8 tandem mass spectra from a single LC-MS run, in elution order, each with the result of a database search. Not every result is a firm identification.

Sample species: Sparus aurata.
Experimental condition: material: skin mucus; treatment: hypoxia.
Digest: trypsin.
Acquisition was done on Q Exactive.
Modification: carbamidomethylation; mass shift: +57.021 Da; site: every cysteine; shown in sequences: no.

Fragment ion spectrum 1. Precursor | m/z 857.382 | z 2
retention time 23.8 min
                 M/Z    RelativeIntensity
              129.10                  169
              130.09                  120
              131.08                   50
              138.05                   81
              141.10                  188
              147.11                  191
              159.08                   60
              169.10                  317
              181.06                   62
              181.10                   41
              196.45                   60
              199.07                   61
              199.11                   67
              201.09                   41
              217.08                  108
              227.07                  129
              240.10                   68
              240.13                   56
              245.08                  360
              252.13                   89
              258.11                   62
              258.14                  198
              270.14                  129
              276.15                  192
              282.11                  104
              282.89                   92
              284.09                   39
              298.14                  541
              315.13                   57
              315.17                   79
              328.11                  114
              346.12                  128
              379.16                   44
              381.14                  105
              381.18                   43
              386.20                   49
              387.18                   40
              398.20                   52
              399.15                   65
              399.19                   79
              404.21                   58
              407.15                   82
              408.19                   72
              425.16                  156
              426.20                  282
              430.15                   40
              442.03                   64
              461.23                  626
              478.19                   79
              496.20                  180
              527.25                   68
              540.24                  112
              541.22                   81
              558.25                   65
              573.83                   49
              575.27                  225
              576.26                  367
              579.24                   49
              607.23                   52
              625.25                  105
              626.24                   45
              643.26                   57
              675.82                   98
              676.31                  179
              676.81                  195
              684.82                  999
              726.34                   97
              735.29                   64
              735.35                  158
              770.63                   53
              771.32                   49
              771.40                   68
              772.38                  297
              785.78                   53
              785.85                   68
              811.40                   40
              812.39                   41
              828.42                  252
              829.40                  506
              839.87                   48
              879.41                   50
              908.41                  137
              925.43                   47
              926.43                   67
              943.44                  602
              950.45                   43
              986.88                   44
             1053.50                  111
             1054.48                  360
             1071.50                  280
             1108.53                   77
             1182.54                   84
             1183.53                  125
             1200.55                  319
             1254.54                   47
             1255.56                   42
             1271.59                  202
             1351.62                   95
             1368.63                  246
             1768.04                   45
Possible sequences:
1. EDTPAEQNGPVN(deam)GQEK (likely)
2. EDTPAEQN(deam)GPVNGQEK (long shot)
Identified fragments, taking the likeliest candidate: y1 = 147.11, y2 = 276.15, y3 = 404.21, y4 = 461.23, y5 = 576.26, y7 = 772.38, y8 = 829.40, y9 = 943.44, y10 = 1071.50, y11 = 1200.55, y12 = 1271.59, y13 = 1368.63, y13++ = 684.82, y14++ = 735.35, b2 = 245.08, b3 = 346.12, b6 = 643.26, b7 = 771.32, y1-H2O = 129.10, y1-NH3 = 130.09, y2-H2O = 258.14, y3-H2O = 386.20, y3-NH3 = 387.18, y5-H2O = 558.25, y8-H2O = 811.40, y9-H2O = 925.43, y10-H2O = 1053.50, y10-NH3 = 1054.48, y10-H2O++ = 527.25, y11-H2O = 1182.54, y11-NH3 = 1183.53, y13-NH3 = 1351.62, y13-H2O++ = 675.82, y13-NH3++ = 676.31, y14-H2O++ = 726.34, b2-H2O = 227.07, b3-H2O = 328.11, b4-H2O = 425.16, b5-H2O = 496.20, b6-H2O = 625.25, a2 = 217.08, int PA-CO = 141.10, int PA = 169.10, int TP-H2O = 181.10, int TP = 199.11, int AE = 201.09, int EQ-H2O = 240.10, int TPA-H2O = 252.13, int EQ = 258.11, int TPA = 270.14, int PAE = 298.14, int GQE = 315.13, int TPAE = 399.19, int PAEQ = 426.20, int N(deam)GQE = 430.15, int PAEQN = 540.24, y13-NH3++ M+1 = 676.81

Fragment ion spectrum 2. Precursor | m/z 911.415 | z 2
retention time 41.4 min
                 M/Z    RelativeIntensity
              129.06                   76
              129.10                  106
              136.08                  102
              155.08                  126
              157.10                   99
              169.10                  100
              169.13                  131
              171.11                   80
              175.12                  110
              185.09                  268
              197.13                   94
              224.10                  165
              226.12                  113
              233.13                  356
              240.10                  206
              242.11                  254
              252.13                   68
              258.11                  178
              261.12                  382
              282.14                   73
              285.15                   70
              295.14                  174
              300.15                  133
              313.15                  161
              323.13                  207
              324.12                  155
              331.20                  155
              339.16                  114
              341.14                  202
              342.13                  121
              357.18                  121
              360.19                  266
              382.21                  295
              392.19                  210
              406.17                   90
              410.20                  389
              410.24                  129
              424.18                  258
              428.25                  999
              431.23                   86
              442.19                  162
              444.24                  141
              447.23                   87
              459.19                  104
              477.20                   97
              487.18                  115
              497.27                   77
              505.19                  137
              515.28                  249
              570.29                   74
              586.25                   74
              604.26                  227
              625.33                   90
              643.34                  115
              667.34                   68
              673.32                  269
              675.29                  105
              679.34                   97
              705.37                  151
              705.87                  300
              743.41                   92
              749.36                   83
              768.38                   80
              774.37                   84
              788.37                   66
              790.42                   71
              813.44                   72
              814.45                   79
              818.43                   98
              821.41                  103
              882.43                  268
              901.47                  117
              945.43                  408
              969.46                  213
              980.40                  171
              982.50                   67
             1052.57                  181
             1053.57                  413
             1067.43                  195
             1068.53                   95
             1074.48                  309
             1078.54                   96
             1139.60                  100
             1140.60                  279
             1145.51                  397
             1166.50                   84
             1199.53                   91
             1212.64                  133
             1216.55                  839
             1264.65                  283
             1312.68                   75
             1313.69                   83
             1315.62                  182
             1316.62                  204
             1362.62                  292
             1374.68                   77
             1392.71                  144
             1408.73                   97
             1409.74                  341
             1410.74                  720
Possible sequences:
1. EDPYVAAEGNTPEQGSR selected as M+2 (near certain)
Modifications: none
Calculated mass: 1818.8020 Da
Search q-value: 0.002
Identified fragments: y1 = 175.12, y4 = 447.23, y6 = 673.32, y7 = 774.37, y9 = 945.43, y10 = 1074.48, y11 = 1145.51, y12 = 1216.55, y13 = 1315.62, y15++ = 788.37, b3 = 342.13, b4 = 505.19, b5 = 604.26, b6 = 675.29, y12-NH3 = 1199.53, b3-H2O = 324.12, b4-H2O = 487.18, b5-H2O = 586.25, a4 = 477.20, int AEG-H2O = 240.10, int AEG = 258.11, int NTP-H2O = 295.14, int NTP = 313.15, int PYV = 360.19, int PYVA = 431.23, int NTPE = 442.19, Imm-Y = 136.08, y13 M+1 = 1316.62

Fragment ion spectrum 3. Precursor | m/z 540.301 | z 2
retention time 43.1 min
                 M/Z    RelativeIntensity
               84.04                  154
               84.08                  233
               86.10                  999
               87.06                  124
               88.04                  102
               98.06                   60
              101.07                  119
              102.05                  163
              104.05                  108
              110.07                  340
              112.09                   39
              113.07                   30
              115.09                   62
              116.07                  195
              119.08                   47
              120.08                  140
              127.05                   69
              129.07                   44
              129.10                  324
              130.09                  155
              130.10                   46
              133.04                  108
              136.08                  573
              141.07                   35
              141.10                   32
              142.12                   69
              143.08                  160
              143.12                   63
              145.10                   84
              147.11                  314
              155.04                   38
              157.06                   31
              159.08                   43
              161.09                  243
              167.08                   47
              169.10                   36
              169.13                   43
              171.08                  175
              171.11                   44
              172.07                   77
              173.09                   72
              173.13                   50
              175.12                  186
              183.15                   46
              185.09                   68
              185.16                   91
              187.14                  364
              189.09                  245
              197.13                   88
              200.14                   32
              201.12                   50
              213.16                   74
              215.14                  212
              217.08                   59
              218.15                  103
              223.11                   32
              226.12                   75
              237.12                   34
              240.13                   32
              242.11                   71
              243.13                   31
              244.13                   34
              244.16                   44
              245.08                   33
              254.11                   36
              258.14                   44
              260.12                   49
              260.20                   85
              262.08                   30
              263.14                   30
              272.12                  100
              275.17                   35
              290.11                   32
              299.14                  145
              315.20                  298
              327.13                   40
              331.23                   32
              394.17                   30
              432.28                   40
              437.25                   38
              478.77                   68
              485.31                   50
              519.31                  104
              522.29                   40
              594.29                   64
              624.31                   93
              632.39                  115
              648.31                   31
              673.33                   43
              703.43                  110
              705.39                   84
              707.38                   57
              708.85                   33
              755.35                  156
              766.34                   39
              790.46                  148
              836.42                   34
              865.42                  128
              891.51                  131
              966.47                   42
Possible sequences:
1. STTSALSTALK (near certain)
Modifications: none
Calculated mass: 1078.5870 Da
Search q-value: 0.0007
Identified fragments: y1 = 147.11, y2 = 260.20, y3 = 331.23, y4 = 432.28, y5 = 519.31, y6 = 632.39, y7 = 703.43, y8 = 790.46, y9 = 891.51, b2 = 189.09, b7 = 648.31, y1-H2O = 129.10, y1-NH3 = 130.09, y9-H2O++ = 437.25, b2-H2O = 171.08, b3-H2O = 272.12, a2 = 161.09, int TSA-H2O = 242.11, int TSA = 260.12, Imm-K-NH3 = 84.08, Imm-L/I = 86.10

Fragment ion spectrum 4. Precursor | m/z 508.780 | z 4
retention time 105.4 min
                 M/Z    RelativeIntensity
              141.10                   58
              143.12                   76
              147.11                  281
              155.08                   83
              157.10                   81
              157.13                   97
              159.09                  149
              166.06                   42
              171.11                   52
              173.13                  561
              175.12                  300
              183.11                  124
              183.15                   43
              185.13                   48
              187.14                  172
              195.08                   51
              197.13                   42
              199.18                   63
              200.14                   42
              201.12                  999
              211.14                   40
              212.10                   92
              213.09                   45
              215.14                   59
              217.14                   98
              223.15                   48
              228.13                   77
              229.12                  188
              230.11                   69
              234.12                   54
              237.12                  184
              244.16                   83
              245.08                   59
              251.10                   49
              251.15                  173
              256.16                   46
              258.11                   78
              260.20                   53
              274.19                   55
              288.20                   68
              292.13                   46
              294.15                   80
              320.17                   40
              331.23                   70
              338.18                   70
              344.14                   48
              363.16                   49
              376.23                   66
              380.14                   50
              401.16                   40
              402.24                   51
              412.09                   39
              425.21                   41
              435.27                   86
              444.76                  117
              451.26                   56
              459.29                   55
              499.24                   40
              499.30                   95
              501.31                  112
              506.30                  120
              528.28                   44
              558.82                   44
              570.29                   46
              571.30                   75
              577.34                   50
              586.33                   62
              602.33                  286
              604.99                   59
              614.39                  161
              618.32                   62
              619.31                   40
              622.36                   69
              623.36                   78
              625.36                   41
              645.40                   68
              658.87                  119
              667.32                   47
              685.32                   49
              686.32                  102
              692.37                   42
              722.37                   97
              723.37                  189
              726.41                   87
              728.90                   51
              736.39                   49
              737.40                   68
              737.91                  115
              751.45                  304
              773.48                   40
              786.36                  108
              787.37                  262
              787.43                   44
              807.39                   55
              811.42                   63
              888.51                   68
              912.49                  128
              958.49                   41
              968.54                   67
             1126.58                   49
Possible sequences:
1. SLQEVGTLSDLHHLNIVR selected as M+1 (near certain)
Modifications: none
Calculated mass: 2030.0909 Da
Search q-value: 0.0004
Identified fragments: y1 = 175.12, y2 = 274.19, y5 = 614.39, y6 = 751.45, y6++ = 376.23, y7 = 888.51, y7++ = 444.76, y9++ = 558.82, y10++ = 602.33, y11++ = 658.87, y13++ = 737.91, y14++ = 787.43, b2 = 201.12, y13-H2O++ = 728.90, b2-H2O = 183.11, a2 = 173.13

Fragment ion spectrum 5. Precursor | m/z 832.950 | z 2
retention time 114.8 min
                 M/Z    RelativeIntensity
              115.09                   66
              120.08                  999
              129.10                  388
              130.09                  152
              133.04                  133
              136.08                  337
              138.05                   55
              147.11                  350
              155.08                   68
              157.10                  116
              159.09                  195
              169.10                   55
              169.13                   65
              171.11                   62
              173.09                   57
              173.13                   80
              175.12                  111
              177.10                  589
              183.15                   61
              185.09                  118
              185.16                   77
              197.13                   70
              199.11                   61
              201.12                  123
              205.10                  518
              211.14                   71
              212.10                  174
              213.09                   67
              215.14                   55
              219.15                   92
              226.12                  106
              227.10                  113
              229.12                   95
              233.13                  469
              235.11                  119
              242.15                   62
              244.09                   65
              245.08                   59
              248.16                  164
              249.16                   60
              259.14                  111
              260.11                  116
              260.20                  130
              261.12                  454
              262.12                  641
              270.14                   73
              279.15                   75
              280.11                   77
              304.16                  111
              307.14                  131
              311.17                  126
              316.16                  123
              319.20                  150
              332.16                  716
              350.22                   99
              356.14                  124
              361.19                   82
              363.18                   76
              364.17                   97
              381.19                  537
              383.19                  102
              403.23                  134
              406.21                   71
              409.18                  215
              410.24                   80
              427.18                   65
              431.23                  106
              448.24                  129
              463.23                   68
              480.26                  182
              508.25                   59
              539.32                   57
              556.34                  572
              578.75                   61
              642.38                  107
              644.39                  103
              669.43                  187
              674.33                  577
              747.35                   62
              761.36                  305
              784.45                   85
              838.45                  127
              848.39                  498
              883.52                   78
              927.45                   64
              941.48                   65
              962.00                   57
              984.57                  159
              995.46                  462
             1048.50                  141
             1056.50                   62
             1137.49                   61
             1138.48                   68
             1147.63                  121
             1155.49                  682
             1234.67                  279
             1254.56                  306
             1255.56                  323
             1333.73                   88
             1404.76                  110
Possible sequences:
1. PYAVSYTVDIPNVVK (near certain)
Modifications: none
Calculated mass: 1663.8821 Da
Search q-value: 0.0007
Identified fragments: y1 = 147.11, y5 = 556.34, y6 = 669.43, y7 = 784.45, y8 = 883.52, y9 = 984.57, y10 = 1147.63, y11 = 1234.67, y12 = 1333.73, y13 = 1404.76, b2 = 261.12, b3 = 332.16, b4 = 431.23, y1-H2O = 129.10, y1-NH3 = 130.09, y5-NH3 = 539.32, a2 = 233.13, a3 = 304.16, a4 = 403.23, int PNV = 311.17, int PNVV = 410.24, Imm-Y = 136.08

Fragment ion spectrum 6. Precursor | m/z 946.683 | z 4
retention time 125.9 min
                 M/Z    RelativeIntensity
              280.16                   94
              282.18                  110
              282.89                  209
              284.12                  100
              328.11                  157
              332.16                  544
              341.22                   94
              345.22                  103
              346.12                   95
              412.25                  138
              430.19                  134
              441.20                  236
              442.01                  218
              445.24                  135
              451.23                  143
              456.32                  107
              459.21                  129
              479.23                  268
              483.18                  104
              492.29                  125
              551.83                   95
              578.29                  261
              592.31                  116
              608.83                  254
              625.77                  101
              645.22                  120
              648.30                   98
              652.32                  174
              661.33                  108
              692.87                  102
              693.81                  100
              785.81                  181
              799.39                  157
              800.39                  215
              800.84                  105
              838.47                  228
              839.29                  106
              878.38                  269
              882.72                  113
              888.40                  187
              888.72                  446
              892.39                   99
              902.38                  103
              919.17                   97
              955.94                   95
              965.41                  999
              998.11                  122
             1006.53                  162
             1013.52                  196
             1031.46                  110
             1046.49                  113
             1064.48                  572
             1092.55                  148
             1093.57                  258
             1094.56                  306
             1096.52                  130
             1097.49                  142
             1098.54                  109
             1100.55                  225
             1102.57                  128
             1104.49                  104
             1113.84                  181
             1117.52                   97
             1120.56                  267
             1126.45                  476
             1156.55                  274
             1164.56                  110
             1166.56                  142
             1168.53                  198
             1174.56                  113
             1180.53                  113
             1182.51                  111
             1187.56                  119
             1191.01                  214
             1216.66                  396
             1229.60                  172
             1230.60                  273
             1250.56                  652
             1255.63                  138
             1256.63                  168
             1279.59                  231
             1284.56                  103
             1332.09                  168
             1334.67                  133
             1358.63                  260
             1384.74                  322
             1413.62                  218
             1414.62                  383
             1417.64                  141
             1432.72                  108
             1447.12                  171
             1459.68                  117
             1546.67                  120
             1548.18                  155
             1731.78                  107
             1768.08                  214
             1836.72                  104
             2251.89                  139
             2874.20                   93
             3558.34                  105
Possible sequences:
1. IPAYFVTVN(deam)DPSVKPGEDMDGHYWVSGSTEEEAR (likely)
2. IPAYFVTVNDPSVKPGEDMDGHYWVSGSTEEEAR selected as M+1 (long shot)
Identified fragments, taking the likeliest candidate: y8 = 878.38, y9 = 965.41, y10 = 1064.48, y11 = 1250.56, y11++ = 625.77, y12 = 1413.62, y20 = 2251.89, y20++ = 1126.45, y24++ = 1332.09, y24+++ = 888.40, y26++ = 1447.12, y27+++ = 998.11, y30+++ = 1113.84, b3 = 282.18, b4 = 445.24, b5 = 592.31, b9 = 1006.53, b21++ = 1117.52, y10-H2O = 1046.49, y16-NH3 = 1836.72, int PGE = 284.12, int N(deam)DP = 328.11, int PAY = 332.16, int PSVK = 412.25, int PAYF = 479.23, int PAYFV = 578.29, int PGEDMD = 645.22, y24+++ M+1 = 888.72

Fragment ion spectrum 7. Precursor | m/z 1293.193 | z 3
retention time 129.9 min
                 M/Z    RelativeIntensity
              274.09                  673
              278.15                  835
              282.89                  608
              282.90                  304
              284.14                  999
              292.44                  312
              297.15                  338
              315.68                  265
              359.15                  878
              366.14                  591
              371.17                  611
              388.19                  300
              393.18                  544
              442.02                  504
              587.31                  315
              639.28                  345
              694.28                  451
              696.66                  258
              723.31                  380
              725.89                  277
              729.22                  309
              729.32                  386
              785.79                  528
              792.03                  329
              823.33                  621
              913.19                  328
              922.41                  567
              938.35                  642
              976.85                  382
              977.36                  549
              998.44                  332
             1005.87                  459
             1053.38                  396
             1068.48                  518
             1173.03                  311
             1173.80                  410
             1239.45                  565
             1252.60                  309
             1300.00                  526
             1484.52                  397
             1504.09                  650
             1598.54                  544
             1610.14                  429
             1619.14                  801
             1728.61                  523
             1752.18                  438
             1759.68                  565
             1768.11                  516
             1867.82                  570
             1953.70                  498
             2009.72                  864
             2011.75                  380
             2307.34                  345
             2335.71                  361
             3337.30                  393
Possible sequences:
1. TAADPWSAASQGHPQAYQGPGAEDDEWDDEWDDMK selected as M+1 (very likely)
Modifications: none
Calculated mass: 3875.5554 Da
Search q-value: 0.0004
Identified fragments: y2 = 278.15, y3 = 393.18, y5 = 694.28, y6 = 823.33, y7 = 938.35, y8 = 1053.38, y9 = 1239.45, y12 = 1598.54, y16++ = 976.85, y17 = 2009.72, y31++ = 1759.68, b4 = 359.15, b7 = 729.32, b18 = 1867.82, b11-H2O = 1068.48, int PQA = 297.15, int PWS = 371.17, y16++ M+1 = 977.36

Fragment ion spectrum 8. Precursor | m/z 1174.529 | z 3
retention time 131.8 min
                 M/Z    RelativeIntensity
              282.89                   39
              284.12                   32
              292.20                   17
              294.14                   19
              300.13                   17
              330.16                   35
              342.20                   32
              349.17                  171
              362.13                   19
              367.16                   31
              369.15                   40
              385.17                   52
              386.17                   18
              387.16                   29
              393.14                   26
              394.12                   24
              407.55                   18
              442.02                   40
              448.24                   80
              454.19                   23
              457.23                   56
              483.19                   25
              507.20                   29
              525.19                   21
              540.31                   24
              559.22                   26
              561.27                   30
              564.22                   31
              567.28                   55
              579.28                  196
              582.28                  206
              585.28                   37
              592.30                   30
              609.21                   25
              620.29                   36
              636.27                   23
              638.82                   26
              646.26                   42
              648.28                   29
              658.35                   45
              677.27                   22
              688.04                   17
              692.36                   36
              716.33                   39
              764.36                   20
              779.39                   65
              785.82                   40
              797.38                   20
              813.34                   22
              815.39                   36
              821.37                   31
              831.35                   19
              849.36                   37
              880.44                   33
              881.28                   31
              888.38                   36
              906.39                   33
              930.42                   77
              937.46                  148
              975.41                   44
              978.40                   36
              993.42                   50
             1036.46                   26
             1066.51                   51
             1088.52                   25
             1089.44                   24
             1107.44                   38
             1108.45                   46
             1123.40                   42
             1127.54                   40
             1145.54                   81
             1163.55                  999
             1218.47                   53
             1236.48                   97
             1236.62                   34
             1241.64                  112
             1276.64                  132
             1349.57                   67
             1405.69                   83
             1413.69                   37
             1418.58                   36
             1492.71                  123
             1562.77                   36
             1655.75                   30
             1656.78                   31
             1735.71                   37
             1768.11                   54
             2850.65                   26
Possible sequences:
1. LIDDYGGDEEELSGGGGAGGYSELP(ox)EGTSIMVDSK selected as M+1 (very likely)
Modifications: oxidation on P25
Calculated mass: 3519.5359 Da
Identified fragments: y3 = 349.17, y4 = 448.24, y5 = 579.28, y6 = 692.36, y7 = 779.39, y8 = 880.44, y9 = 937.46, y10 = 1066.51, b3 = 342.20, b4 = 457.23, b5 = 620.29, b8 = 849.36, b9 = 978.40, b10 = 1107.44, b11 = 1236.48, b12 = 1349.57, b18 = 1735.71, y5-H2O = 561.27, b7-H2O = 716.33, b8-H2O = 831.35, b10-H2O = 1089.44, b11-H2O = 1218.47, b13-H2O = 1418.58, a5 = 592.30, a8 = 821.37, int ELS = 330.16, int DYGG = 393.14, int DDY = 394.12, int IDDY = 507.20, b10 M+1 = 1108.45